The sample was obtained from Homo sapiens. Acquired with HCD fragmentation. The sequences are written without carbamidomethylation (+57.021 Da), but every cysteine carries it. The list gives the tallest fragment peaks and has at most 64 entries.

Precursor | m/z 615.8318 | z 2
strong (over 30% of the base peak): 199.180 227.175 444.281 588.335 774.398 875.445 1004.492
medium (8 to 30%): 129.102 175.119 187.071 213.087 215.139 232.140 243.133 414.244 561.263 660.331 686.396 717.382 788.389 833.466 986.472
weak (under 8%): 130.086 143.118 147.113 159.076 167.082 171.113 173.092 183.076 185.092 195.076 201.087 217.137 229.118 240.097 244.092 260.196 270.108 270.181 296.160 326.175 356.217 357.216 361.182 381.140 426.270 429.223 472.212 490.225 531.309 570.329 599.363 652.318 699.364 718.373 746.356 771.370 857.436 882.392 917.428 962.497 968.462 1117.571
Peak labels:
- 147.113: y1 +K
- 260.196: y2 +L
- 444.281: y4 +PS
- 531.309: y5 +S
- 588.335: y6 +G
- 717.382: y7 +E
- 774.398: y8 +G
- 875.445: y9 +T
- 1004.492: y10 +E
- 1117.571: y11 +L
- 227.175: b2 +IL
- 356.217: b3 +E
- 129.102: y1-H2O
- 130.086: y1-NH3
- 426.270: y4-H2O
- 570.329: y6-H2O
- 699.364: y7-H2O
- 857.436: y9-H2O
- 429.223: y9-H2O^2+
- 986.472: y10-H2O
- 199.180: a2
- 159.076: internal TG
- 167.082: internal SP-H2O
- 185.092: internal SP
- 187.071: internal GE
- 215.139: internal LE-CO
- 243.133: internal LE
- 244.092: internal GEG
Top hit: ILETGEGSPSLK
Assignment confidence: very strong, 99%
Next best: none close
Mods: none
Theoretical neutral mass: 1229.6503 Da
Precursor mass error: -1.0 ppm
Matched intensity: 68%
Backbone bonds with an ion: 10 of 11
Source protein: Kallistatin (SERPINA4, P29622)
Location: 39-50
Measured neutral mass: 1229.649 Da